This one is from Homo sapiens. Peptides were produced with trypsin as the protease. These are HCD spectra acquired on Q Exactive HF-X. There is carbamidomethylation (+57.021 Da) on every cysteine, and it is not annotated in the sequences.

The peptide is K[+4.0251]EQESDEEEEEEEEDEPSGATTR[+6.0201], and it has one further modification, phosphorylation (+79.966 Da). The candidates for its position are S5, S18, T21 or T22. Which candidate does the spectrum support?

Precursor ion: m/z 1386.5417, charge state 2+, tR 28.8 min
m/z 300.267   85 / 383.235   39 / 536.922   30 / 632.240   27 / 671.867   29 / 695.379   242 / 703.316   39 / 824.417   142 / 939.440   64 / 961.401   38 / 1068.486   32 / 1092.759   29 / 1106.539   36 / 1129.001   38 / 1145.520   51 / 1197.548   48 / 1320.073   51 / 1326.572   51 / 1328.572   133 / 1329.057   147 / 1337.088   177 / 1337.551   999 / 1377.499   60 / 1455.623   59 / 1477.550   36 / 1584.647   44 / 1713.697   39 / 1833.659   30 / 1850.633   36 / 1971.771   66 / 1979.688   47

What is seen for y7+ at 695.379, y8+ at 824.417 and y17+ at 1971.771 fits S5 and does not fit S18. What is seen for y7+ at 695.379, y8+ at 824.417 and y17+ at 1971.771 fits S5 and does not fit T21. A fit to y7+ at 695.379, y8+ at 824.417 and y17+ at 1971.771 is obtained with S5 and not with T22. S5 is the site: K[+4.0251]EQES[+79.9663]DEEEEEEEEDEPSGATTR[+6.0201].

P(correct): 99%
Ion assignments: {"383.235": "y3+ +TTR[+6.0201]", "695.379": "y7+", "824.417": "y8+ +E", "939.440": "y9+ +D", "1068.486": "y10+ +E", "1197.548": "y11+ +E", "1326.572": "y12+ +E", "1455.623": "y13+ +E", "1584.647": "y14+ +E", "1713.697": "y15+ +E", "1971.771": "y17+ +EE", "1833.659": "b14+", "703.316": "b6-H3PO4+", "961.401": "b8-H3PO4+", "1477.550": "b12-H3PO4+", "1337.551": "parent-H3PO4++"}